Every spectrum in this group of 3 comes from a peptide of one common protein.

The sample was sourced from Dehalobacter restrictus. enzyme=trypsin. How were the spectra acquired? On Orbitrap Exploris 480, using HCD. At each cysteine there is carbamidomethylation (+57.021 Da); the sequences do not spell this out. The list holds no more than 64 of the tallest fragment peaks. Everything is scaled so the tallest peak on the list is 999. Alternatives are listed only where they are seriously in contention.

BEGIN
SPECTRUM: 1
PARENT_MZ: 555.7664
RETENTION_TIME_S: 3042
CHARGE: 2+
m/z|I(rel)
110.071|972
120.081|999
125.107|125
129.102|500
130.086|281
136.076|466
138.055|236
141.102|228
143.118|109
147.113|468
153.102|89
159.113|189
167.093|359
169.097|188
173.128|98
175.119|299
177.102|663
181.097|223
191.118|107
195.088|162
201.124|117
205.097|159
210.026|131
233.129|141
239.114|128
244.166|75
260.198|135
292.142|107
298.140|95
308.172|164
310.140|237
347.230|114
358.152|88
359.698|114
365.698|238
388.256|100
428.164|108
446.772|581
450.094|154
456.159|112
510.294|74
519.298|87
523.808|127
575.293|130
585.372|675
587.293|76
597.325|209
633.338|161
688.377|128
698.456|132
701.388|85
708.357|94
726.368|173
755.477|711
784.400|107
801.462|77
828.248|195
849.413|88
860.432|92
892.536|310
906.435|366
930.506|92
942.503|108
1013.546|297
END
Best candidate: GFGSENMGALK
Chance of being right: 99%
Lower-ranked matches: none found
Peak labels: 120.081 -> immonium F; 129.102 -> y1-H2O; 130.086 -> y1-NH3; 147.113 -> y1; 177.102 -> a2; 205.097 -> b2; 260.198 -> y2; 388.256 -> y4; 519.298 -> y5; 633.338 -> y6; 849.413 -> y8; 906.435 -> y9
Probably mixed in: AM[+15.9949]HGLPVTIR, charge 2, m/z 555.81; its peaks: 175.119 -> y1; 585.372 -> y5; 698.456 -> y6; 755.477 -> y7; 892.536 -> y8

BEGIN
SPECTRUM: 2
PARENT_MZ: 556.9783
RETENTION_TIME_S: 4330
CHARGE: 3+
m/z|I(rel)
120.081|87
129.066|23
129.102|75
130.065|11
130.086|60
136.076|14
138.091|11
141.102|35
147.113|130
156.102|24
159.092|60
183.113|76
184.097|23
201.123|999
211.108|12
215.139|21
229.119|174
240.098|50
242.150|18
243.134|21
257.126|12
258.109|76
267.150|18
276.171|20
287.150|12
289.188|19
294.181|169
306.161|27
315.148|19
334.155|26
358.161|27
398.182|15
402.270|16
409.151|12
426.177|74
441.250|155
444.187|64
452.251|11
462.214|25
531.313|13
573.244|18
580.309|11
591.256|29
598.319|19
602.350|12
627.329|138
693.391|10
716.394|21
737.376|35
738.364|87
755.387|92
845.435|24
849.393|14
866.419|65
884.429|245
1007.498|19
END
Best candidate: EVLQQLLENAEIAAK
Chance of being right: 99%
Lower-ranked matches: none found
Peak labels: 129.102 -> y1-H2O; 130.086 -> y1-NH3; 147.113 -> y1; 201.123 -> a2; 211.108 -> b2-H2O; 215.139 -> int(LE-CO); 229.119 -> b2; 242.150 -> int(LQ); 243.134 -> int(LE); 257.126 -> int(QQ); 289.188 -> y3; 402.270 -> y4; 452.251 -> b4-H2O; 531.313 -> y5; 580.309 -> b5-H2O; 598.319 -> b5; 602.350 -> y6; 693.391 -> b6-H2O; 716.394 -> y7; 845.435 -> y8
Probably mixed in: DLEQWFFK, charge 2, m/z 556.77; its peaks: 294.181 -> y2; 358.161 -> b3; 441.250 -> y3; 627.329 -> y4; 755.387 -> y5; 884.429 -> y6

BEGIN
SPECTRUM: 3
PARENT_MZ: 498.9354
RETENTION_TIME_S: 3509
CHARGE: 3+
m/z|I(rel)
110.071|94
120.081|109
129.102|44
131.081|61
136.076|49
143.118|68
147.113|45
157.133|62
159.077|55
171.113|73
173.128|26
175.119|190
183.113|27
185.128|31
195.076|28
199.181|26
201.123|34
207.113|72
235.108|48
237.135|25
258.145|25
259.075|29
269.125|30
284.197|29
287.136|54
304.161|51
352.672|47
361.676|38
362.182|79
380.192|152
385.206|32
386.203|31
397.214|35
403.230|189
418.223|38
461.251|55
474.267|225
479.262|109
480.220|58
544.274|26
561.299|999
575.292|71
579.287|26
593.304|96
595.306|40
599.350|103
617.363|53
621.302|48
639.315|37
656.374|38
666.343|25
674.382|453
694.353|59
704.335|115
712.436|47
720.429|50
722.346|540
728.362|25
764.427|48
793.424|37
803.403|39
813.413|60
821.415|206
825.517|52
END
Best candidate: EIHVNEVISAVER
Chance of being right: 99%
Lower-ranked matches: none found
Peak labels: 110.071 -> immonium H; 131.081 -> int(SA-CO); 143.118 -> int(AV-CO); 159.077 -> int(SA); 171.113 -> int(AV); 173.128 -> int(IS-CO); 175.119 -> y1; 183.113 -> int(IS-H2O); 201.123 -> int(IS); 237.135 -> int(HV); 258.145 -> int(SAV); 287.136 -> y2-NH3; 304.161 -> y2; 352.672 -> b6-H2O++; 361.676 -> b6++; 362.182 -> b3-H2O; 380.192 -> b3; 386.203 -> y3-NH3; 403.230 -> y3; 418.223 -> y11+++; 461.251 -> b4-H2O; 474.267 -> y4; 479.262 -> b4; 480.220 -> int(HVNE); 544.274 -> y5-NH3; 561.299 -> y5; 575.292 -> b5-H2O; 593.304 -> b5; 656.374 -> y6-H2O; 674.382 -> y6; 694.353 -> a6; 704.335 -> b6-H2O; 722.346 -> b6; 793.424 -> a7; 803.403 -> b7-H2O; 821.415 -> b7

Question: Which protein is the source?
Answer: Fumarate hydratase (GQ588_13145, A0A857DN81).

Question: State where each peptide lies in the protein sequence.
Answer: EIHVNEVISAVER (3-15), EVLQQLLENAEIAAK (46-60), GFGSENMGALK (146-156).

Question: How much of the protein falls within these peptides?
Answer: 14% coverage, from 39 of 288 residues.